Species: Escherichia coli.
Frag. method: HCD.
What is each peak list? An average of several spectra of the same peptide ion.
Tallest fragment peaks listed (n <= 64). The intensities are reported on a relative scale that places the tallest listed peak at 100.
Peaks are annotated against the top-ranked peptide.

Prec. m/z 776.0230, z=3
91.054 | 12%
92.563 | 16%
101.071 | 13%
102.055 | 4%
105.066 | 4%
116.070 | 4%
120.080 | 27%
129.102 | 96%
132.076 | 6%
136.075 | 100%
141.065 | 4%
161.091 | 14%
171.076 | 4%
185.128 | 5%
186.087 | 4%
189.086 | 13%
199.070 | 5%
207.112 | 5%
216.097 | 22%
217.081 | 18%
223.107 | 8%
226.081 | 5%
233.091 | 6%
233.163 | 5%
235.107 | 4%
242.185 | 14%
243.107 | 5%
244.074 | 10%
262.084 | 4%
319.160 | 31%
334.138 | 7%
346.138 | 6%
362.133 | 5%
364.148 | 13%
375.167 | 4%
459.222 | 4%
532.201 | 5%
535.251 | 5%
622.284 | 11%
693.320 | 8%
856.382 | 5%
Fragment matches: 136.075 Imm-Y, 319.160 y3, 120.080 Imm-F, 216.097 int SQ, 217.081 int SE, 161.091 a2, 242.185 int LK, 189.086 b2, 364.148 int SEF, 101.071 Imm-Q, 622.284 y6, 244.074 int ASC-H2O, 693.320 y7, 334.138 b3-H2O, 346.138 int SEF-H2O, 856.382 y8, 199.070 int SE-H2O, 185.128 int LA, 535.251 y5, 207.112 int YA-CO, 262.084 int ASC, 235.107 int YA, 102.055 Imm-E, 375.167 int ASCL, 171.076 b2-H2O
What it could be: {"TSYSEFLSQLAN[Deamidated]QYASCLKGD": "highly likely"}
Calculated monoisotopic mass: 2325.0471 Da; Protein: High-affinity zinc uptake system protein ZnuA (znuA, P39172); Residues: 290-310; Organism: Escherichia coli